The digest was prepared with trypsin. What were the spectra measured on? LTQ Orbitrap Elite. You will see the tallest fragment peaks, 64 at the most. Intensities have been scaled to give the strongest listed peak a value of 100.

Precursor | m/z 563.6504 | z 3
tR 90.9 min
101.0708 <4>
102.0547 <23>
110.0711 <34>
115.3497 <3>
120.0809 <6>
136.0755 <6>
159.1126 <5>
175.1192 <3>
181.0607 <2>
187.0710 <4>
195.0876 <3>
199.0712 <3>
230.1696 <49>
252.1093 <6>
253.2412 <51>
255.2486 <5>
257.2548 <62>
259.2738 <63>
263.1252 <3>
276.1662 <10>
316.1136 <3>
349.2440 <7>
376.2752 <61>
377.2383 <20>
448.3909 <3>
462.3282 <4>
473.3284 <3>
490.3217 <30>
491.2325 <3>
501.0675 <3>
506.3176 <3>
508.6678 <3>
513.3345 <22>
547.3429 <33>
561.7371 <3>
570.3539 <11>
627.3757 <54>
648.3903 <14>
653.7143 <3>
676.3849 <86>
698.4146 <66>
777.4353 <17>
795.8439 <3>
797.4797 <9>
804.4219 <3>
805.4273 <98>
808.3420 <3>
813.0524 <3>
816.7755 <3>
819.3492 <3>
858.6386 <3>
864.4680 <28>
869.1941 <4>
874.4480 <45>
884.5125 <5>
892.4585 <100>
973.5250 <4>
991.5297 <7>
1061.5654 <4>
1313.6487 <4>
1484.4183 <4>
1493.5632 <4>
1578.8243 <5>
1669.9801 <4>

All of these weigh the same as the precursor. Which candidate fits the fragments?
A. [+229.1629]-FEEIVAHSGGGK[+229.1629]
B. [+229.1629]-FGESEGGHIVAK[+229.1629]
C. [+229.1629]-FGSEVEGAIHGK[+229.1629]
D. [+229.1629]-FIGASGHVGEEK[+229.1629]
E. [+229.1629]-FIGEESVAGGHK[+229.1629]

The answer is [+229.1629]-FIGEESVAGGHK[+229.1629], option E. Number of matched b and y ions: 5 for A, 3 for B, 4 for C, 5 for D and 14 for E.

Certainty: firm
Annotation: 102.0547 is imm. E, 110.0711 is imm. H, 120.0809 is imm. F, 187.0710 is internal GE, 195.0876 is internal GH, 230.1696 is cleaved tag, 252.1093 is internal GGH, 316.1136 is internal GEE, 349.2440 is a1, 376.2752 is y1, 377.2383 is b1, 462.3282 is a2, 490.3217 is b2, 513.3345 is y2, 547.3429 is b3, 570.3539 is y3, 627.3757 is y4, 648.3903 is a4, 676.3849 is b4, 698.4146 is y5, 777.4353 is a5, 797.4797 is y6, 805.4273 is b5, 864.4680 is a6, 874.4480 is b6-H2O, 884.5125 is y7, 892.4585 is b6, 973.5250 is b7-H2O, 991.5297 is b7